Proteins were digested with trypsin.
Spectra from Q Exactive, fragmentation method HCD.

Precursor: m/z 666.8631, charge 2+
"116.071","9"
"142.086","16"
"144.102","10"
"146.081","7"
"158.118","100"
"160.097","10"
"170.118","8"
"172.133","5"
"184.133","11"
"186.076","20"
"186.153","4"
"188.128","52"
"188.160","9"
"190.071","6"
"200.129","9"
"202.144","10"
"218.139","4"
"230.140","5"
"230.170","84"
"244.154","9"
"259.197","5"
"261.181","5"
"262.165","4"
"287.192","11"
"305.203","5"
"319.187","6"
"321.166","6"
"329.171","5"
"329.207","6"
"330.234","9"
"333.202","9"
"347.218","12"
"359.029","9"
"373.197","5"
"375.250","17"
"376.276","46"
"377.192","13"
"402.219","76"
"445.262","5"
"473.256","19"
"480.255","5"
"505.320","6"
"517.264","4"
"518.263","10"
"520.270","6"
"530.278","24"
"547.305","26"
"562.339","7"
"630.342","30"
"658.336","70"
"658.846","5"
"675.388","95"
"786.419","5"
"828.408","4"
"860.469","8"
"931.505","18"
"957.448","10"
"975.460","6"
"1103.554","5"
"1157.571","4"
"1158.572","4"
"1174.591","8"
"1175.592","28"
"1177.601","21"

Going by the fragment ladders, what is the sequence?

With a charge of 2+, the precursor at m/z 666.8631 amounts to 1331.712 Da as a neutral molecule.

With water plus a proton (19.018) as the starting point, the y ladder from the C-terminus reads:
y1 376.276: +357.258 = K(+229.16)
y2 505.320: +129.044 = E
y3 562.339: +57.019 = G
y4 675.388: +113.049 = P(+15.99)
y6 860.469: +185.081 = a gap that could be A + N, or G + Q
y7 931.505: +71.036 = A
The last y ion falls 401.21 short of MH+, which corresponds to a gap that could be D + G, after taking off the terminal +229.16

b series, N-terminal end first, starting from the mass of a proton (1.007):
b1 287.192: +286.185 = G with the terminal +229.16
b2 402.219: +115.027 = D
b3 473.256: +71.037 = A
b4 530.278: +57.022 = G
b5 658.336: +128.058 = Q
b 828.408: +170.072 = residues left unassigned
b 957.448: +129.040 = E
Last b ion to MH+ minus water: 357.26 = K(+229.16)

Peptide: (+229.16)-GDAGQP(+15.99)GEK(+229.16) | calculated mass: 1331.709 Da.

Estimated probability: 0.90
Peak labels: 230.170 = cleaved tag | 259.197 = a1 | 287.192 = b1 | 376.276 = y1 | 402.219 = b2 | 445.262 = a3 | 473.256 = b3 | 505.320 = y2 | 530.278 = b4 | 562.339 = y3 | 630.342 = a5 | 658.336 = b5 | 675.388 = y4 | 786.419 = y5-NH3 | 828.408 = b7 | 860.469 = y6 | 931.505 = y7 | 957.448 = b8